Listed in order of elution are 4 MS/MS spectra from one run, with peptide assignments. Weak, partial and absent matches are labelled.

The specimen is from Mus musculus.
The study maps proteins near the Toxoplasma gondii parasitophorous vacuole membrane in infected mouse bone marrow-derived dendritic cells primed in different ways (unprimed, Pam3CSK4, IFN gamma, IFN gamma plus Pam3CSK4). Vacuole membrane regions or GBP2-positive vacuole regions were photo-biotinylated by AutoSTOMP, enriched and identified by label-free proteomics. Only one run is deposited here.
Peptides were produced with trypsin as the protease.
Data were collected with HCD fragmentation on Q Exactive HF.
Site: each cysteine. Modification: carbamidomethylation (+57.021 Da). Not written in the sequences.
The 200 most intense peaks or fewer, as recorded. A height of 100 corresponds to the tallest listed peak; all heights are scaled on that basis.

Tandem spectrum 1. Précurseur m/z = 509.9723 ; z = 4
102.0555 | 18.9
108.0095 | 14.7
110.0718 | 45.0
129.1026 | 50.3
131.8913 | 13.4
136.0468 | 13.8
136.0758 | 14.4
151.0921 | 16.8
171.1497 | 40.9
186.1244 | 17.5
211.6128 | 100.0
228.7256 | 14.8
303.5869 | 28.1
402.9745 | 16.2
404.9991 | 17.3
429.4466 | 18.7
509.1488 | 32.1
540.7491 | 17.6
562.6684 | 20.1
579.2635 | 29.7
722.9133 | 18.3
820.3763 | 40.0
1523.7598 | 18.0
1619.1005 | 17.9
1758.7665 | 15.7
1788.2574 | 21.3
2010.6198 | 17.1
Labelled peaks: -
Top hit: no peptide assigned

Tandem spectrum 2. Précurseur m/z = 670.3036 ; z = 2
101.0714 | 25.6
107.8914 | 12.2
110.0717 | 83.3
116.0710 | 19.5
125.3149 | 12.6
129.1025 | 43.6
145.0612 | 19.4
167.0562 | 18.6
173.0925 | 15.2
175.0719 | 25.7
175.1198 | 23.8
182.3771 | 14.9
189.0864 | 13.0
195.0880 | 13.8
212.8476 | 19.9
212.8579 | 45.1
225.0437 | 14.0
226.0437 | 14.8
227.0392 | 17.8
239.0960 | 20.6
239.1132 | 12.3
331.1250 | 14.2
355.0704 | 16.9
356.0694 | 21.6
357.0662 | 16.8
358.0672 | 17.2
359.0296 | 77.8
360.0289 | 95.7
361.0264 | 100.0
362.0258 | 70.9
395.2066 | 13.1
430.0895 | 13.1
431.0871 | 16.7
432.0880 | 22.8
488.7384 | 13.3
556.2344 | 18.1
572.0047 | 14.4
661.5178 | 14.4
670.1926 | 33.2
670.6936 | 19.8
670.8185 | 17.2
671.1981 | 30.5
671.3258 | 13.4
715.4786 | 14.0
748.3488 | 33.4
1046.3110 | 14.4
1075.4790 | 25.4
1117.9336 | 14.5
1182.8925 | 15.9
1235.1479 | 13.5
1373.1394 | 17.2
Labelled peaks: -
Top hit: no peptide assigned

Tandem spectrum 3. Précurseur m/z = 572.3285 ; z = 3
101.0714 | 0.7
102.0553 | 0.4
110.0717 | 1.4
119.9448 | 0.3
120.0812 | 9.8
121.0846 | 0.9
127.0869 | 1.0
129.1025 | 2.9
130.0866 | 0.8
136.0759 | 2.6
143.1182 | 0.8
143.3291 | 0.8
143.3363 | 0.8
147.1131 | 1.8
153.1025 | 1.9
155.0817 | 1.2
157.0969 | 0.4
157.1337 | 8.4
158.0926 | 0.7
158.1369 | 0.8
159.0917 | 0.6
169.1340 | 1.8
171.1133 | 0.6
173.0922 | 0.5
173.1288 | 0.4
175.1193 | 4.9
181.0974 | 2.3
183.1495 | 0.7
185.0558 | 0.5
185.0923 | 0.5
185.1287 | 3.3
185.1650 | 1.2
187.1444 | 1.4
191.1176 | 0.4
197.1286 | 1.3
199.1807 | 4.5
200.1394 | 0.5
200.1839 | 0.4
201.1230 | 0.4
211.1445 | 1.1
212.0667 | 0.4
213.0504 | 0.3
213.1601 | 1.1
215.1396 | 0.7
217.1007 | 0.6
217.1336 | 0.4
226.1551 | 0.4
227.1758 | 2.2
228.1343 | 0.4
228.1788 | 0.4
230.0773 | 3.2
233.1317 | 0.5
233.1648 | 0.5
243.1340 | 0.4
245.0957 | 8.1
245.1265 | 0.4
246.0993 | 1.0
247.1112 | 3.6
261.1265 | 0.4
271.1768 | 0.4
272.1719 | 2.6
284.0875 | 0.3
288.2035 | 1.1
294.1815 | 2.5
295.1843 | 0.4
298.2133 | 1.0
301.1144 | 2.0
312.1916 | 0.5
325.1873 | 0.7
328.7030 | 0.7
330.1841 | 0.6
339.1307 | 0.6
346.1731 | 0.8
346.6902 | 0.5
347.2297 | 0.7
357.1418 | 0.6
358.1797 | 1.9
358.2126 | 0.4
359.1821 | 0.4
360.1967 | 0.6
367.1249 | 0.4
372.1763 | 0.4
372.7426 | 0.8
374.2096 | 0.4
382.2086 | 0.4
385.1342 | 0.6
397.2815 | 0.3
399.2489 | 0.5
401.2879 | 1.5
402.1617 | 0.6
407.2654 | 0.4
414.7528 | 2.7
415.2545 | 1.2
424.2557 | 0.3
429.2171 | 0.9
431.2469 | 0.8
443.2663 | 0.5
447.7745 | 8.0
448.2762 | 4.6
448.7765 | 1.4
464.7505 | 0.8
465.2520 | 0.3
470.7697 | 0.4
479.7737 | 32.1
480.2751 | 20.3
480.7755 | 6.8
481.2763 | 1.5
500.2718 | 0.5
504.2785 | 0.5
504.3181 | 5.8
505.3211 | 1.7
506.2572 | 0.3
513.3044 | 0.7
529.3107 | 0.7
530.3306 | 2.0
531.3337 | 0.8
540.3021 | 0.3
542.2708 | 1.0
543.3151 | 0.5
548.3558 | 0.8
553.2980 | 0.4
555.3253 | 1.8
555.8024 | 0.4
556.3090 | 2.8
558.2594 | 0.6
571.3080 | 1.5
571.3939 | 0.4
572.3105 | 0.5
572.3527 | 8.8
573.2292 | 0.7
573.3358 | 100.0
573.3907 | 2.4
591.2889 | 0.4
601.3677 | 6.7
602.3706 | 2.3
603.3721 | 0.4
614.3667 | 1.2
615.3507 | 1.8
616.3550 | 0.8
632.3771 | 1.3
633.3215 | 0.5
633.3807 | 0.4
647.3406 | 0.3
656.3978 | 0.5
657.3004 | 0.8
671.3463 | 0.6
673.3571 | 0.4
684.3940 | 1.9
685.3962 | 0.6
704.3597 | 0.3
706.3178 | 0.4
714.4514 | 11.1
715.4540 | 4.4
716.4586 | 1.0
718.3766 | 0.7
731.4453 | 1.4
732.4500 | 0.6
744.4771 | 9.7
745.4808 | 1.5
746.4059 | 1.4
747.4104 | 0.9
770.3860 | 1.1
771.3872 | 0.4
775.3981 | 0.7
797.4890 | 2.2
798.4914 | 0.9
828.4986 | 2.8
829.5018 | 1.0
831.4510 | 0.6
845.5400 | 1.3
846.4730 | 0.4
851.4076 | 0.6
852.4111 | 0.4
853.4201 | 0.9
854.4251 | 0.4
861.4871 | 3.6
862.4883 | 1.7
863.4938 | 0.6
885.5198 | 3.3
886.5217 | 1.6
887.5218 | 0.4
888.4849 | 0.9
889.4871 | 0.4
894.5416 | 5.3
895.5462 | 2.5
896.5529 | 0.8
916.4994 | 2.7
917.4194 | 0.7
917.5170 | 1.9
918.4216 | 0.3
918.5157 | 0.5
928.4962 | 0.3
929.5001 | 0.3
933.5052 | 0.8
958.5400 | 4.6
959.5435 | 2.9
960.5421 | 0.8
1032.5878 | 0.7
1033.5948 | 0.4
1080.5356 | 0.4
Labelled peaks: -
Top hit: unidentified
A peptide near this m/z would explain some peaks: ALPM[+15.9949]IAEIIR (2+, m/z 571.83): y1+ 175.1193, b2+ 185.1287, y2+ 288.2035, y3+ 401.2879, b4+ 429.2171, y4+ 530.3306, y5+ 601.3677, y6+ 714.4514, y7+ 861.4871, y8+ 958.5400

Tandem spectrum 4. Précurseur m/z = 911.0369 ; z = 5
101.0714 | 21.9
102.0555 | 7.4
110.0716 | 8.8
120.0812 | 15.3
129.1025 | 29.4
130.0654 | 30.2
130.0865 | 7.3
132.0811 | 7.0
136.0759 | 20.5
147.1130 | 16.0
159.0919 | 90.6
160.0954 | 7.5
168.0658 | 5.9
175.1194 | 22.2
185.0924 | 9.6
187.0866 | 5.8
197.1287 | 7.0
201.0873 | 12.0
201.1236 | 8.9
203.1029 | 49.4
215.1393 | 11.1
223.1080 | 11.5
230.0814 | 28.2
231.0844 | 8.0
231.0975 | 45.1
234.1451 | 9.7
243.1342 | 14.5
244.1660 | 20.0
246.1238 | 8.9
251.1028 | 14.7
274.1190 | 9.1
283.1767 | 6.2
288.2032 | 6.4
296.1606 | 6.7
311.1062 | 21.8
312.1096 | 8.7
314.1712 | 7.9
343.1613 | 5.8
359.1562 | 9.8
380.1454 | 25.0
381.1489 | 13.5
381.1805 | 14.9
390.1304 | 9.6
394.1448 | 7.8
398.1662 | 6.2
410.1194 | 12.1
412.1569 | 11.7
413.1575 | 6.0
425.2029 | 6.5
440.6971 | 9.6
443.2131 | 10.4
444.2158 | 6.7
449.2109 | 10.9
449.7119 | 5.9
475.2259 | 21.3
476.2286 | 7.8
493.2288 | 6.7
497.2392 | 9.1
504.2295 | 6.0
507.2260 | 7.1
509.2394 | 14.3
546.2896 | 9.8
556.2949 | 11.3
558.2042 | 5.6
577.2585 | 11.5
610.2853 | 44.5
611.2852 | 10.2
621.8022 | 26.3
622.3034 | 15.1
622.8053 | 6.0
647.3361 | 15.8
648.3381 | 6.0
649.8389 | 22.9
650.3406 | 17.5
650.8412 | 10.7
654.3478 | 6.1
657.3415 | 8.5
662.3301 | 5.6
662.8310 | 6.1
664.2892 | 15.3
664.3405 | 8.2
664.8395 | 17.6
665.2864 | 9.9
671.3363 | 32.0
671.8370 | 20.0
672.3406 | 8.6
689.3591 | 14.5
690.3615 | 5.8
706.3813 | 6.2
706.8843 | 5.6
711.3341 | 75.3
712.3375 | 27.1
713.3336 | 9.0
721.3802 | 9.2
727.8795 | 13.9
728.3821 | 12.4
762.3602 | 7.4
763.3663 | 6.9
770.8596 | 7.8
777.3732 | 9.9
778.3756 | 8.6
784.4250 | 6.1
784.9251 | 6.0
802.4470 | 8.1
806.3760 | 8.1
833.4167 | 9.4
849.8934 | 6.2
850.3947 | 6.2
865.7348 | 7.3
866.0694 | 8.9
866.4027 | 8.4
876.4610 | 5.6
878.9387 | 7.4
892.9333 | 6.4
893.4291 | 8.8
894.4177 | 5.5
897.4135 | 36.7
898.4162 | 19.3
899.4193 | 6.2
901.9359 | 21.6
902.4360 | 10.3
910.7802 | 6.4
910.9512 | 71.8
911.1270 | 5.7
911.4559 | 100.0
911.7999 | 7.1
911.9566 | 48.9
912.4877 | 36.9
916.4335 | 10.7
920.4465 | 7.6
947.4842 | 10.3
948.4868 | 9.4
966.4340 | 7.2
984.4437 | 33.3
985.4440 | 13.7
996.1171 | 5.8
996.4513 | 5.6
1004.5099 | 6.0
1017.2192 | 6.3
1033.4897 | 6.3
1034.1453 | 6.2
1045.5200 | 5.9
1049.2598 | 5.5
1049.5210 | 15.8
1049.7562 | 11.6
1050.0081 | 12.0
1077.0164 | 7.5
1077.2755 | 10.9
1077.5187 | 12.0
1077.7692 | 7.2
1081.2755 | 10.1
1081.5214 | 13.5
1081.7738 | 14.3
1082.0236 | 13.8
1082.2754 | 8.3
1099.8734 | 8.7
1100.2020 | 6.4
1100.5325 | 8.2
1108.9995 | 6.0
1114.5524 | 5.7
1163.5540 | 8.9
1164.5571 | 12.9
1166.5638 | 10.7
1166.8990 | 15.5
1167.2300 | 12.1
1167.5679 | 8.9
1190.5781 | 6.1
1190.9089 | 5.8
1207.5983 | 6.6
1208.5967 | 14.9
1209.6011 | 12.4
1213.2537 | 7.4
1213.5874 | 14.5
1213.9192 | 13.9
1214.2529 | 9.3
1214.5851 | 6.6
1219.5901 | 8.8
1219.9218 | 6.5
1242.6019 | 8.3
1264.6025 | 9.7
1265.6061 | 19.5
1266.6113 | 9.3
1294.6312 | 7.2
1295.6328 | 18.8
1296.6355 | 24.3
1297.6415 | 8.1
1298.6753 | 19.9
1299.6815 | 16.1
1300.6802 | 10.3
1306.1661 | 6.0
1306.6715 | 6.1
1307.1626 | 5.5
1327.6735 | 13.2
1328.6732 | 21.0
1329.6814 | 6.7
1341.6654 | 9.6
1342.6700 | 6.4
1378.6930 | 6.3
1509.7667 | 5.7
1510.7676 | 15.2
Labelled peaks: -
Top hit: not identified